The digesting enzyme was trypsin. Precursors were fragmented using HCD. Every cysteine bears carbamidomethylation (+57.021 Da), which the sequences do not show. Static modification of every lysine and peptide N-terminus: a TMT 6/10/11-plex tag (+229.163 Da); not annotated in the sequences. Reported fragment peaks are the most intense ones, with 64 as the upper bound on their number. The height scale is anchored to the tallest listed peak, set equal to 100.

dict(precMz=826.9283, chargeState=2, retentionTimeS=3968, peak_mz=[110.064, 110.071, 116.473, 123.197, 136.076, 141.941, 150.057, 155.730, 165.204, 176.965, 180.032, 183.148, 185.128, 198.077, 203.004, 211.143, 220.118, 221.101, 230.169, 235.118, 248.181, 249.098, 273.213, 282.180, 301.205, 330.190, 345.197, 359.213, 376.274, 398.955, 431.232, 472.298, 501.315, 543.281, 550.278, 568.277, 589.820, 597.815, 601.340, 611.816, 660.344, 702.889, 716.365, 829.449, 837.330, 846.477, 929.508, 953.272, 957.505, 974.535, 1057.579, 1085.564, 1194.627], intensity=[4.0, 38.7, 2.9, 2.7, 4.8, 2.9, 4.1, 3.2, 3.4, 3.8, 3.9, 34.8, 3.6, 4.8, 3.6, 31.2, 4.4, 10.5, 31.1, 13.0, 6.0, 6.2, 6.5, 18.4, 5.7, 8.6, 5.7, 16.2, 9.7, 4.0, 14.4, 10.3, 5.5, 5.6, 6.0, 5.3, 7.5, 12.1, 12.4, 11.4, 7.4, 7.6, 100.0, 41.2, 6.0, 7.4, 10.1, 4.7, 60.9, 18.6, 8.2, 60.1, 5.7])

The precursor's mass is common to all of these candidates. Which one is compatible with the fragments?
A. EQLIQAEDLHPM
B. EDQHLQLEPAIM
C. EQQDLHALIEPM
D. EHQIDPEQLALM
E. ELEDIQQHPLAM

(E)
Count of matched b and y ions: 2 for A, 5 for B, 2 for C, 3 for D and 11 for E.

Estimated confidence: 0.99
Marked peaks:
b4: 716.365
b6: 957.505
b7: 1085.564
b5: 829.449
imm. H: 110.071
int PL-CO: 183.148
int PL: 211.143
cleaved tag: 230.169
int PLA: 282.180
b1: 359.213
y4: 431.232
int HP: 235.118
b3: 601.340
b8++: 611.816
b2: 472.298
a6: 929.508
b9++: 660.344
y1: 150.057
int LA: 185.128